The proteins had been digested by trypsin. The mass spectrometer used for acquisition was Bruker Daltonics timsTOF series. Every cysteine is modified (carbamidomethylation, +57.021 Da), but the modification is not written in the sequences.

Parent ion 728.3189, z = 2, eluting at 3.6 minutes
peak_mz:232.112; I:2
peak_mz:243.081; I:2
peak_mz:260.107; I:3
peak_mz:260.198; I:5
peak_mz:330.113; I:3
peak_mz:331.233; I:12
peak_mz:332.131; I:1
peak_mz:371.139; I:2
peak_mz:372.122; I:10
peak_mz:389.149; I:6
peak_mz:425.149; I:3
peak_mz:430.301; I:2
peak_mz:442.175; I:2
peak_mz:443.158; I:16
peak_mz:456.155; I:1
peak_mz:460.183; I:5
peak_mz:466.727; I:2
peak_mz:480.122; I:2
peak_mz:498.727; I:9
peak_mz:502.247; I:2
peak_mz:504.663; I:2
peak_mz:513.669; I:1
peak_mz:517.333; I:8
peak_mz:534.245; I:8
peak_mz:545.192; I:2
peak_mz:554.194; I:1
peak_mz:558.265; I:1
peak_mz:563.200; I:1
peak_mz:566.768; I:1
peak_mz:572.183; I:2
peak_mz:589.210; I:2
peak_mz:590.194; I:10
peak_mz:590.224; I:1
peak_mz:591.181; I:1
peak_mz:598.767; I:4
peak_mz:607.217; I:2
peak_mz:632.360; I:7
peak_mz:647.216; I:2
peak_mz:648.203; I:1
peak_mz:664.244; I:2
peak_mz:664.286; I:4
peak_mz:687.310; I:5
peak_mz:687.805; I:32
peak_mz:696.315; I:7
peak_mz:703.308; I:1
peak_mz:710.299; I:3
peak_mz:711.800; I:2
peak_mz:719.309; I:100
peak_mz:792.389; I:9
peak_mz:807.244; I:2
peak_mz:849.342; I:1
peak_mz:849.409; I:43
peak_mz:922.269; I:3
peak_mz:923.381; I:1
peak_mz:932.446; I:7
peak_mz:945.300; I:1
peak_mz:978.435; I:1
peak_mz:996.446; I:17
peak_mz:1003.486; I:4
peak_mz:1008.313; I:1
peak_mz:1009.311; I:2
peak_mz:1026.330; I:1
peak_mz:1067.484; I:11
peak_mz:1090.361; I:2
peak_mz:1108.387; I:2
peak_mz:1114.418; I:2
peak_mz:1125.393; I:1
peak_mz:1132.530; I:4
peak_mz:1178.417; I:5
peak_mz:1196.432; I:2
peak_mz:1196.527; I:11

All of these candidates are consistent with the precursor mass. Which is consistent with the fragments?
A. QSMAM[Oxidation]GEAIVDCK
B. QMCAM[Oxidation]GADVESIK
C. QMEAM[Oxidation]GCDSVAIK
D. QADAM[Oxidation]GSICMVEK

(C)

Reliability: 0.99
Interpreted peaks: a2 at 232.112; b2-NH3 at 243.081; b2 at 260.107; y2 at 260.198; y3 at 331.233; b3-H2O at 371.139; b3-NH3 at 372.122; b3 at 389.149; y4 at 430.301; b4-H2O at 442.175; b4-NH3 at 443.158; b4 at 460.183; y9-CH4SO 2+ at 466.727; M[Oxidation]GCD internal at 480.122; y9 2+ at 498.727; y10-CH4SO 2+ at 502.247; y5 at 517.333; y10 2+ at 534.245; y11-CH4SO 2+ at 566.768; b5-H2O at 589.210; b5-NH3 at 590.194; y11 2+ at 598.767; b5 at 607.217; y6 at 632.360; b6-NH3 at 647.216; b6 at 664.244; y12 2+ at 664.286; precursor-CH4SO 2+ at 696.315; precursor-H2O 2+ at 719.309; y7 at 792.389; b7-NH3 at 807.244; y8 at 849.409; b8-NH3 at 922.269; y9-CH4SO at 932.446; y9-H2O at 978.435; y9 at 996.446; y10-CH4SO at 1003.486; b9-H2O at 1008.313; b9-NH3 at 1009.311; b9 at 1026.330; y10 at 1067.484; b10 at 1125.393; y11-CH4SO at 1132.530; b11-H2O at 1178.417; b11 at 1196.432; y11 at 1196.527